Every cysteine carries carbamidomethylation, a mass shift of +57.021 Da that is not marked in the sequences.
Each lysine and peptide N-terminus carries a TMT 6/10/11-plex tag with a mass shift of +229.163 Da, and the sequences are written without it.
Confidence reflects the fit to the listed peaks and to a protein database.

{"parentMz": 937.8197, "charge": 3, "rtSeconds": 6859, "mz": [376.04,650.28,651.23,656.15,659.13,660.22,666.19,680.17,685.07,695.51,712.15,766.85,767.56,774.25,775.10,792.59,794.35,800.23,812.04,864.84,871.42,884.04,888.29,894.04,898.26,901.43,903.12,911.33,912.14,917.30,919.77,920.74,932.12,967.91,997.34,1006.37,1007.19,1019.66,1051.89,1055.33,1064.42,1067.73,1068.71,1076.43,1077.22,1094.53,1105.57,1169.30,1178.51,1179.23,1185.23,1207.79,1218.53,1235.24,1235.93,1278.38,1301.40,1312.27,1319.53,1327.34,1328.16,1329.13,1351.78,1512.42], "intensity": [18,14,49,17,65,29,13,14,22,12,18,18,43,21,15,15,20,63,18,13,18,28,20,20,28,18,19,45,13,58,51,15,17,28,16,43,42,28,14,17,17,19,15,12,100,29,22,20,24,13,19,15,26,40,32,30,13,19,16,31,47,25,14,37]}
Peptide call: IINDDQSFYADVYLEDGLIK + a sodium ion in place of a proton (+21.982 Da) (site open)
Certainty: strong
Next best: nothing close
Neutral mass: 2810.437 Da
Annotation:
- y(1)+, 376.04
- y(4)+, 659.13
- y(5)+, 774.25
- y(6)+, 903.12
- y(8)+, 1179.23
- y(9)+, 1278.38
- y(15)++, 1006.37
- y(18)++, 1178.51
- y(19)++, 1235.24
- b(4)+, 685.07
- b(5)+, 800.23
- b(11)++, 767.56
- b(13)++, 898.26
- b(15)++, 1019.66
- b(16)++, 1077.22
- b(17)++, 1105.57
- b(19)++, 1218.53
- b(16)-H2O++, 1067.73
- b(7)-H2O+ or y(15)-H2O++, 997.34
- y(4)+ isotope, 660.22

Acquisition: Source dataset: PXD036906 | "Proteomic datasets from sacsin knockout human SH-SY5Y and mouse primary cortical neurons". The sample under study is from Mus musculus. The digesting enzyme was trypsin. These are CID spectra. Fragment m/z values are accurate only to about 0.5.